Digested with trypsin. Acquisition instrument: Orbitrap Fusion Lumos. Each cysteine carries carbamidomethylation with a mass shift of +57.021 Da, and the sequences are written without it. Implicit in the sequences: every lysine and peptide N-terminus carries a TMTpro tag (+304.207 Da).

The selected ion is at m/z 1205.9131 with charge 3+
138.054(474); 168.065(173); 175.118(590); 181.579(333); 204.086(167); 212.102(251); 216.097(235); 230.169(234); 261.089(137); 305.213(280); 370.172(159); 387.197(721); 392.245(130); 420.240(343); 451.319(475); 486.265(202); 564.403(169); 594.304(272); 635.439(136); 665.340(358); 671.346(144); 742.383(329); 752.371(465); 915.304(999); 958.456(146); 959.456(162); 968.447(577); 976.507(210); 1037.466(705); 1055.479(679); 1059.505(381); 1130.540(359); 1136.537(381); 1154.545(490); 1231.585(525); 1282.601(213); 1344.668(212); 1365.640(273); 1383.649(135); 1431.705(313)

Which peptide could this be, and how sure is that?
SSDASSESVQTVSQMEVQSLTATSEAANVPDR
ID confidence: very high

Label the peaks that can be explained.
175.118	y1 +R
387.197	y3 +PD
486.265	y4 +V
671.346	y6 +AN
742.383	y7 +A
958.456	y9 +SE
1059.505	y10 +T
1130.540	y11 +A
1231.585	y12 +T
1344.668	y13 +L
1431.705	y14 +S
392.245	b1 +S
594.304	b3 +SD
665.340	b4 +A
752.371	b5 +S
968.447	b7 +SE
1055.479	b8 +S
1154.545	b9 +V
1282.601	b10 +Q
1383.649	b11 +T
370.172	y3-17
1037.466	b8-18
1136.537	b9-18
1365.640	b11-18
216.097	int(SQ)
261.089	int(ME)
305.213	intact tag
959.456	y9+i